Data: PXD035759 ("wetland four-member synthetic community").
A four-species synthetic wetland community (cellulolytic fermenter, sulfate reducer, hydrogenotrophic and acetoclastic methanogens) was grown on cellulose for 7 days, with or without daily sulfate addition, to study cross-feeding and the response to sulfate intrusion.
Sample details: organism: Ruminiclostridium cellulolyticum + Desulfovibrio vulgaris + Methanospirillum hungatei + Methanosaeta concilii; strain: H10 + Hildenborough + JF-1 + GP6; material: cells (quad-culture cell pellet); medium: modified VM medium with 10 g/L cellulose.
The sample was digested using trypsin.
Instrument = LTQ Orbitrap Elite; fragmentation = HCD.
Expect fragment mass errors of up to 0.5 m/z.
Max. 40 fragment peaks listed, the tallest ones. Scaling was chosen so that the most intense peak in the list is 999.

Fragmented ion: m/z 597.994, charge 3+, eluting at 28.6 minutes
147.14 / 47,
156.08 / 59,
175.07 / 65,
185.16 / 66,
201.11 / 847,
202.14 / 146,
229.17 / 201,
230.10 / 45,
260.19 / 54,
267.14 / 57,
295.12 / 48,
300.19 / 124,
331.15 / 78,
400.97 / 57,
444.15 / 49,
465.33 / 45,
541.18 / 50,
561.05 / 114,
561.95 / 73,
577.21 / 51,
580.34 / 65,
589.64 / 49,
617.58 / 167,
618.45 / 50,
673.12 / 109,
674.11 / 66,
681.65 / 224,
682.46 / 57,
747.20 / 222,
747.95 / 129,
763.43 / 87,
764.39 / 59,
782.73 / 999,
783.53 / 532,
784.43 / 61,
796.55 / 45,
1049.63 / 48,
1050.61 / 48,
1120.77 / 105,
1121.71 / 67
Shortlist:
- DIAMQIAASKPEYVKK - 0.99
Modified residues: none
Calculated monoisotopic mass: 1790.9601 Da
Cleavages seen: 8 of 15
Organism: Ruminiclostridium cellulolyticum
Neutral mass: 1790.960 Da
Residues the ladder does not order: D1-I2, A8-K10, P11-K15
Labelled peaks:
147.14 / 47 = y1,
156.08 / 59 = none,
175.07 / 65 = none,
185.16 / 66 = none,
201.11 / 847 = a2,
202.14 / 146 = none,
229.17 / 201 = b2,
230.10 / 45 = none,
260.19 / 54 = none,
267.14 / 57 = none,
295.12 / 48 = none,
300.19 / 124 = b3,
331.15 / 78 = none,
400.97 / 57 = none,
444.15 / 49 = none,
465.33 / 45 = none,
541.18 / 50 = none,
561.05 / 114 = y10²⁺,
561.95 / 73 = none,
577.21 / 51 = none,
580.34 / 65 = none,
589.64 / 49 = none,
617.58 / 167 = y11²⁺,
618.45 / 50 = none,
673.12 / 109 = none,
674.11 / 66 = none,
681.65 / 224 = y12²⁺,
682.46 / 57 = none,
747.20 / 222 = y13²⁺,
747.95 / 129 = none,
763.43 / 87 = y6,
764.39 / 59 = none,
782.73 / 999 = y14²⁺,
783.53 / 532 = none,
784.43 / 61 = none,
796.55 / 45 = none,
1049.63 / 48 = y9,
1050.61 / 48 = none,
1120.77 / 105 = y10,
1121.71 / 67 = y10 iso1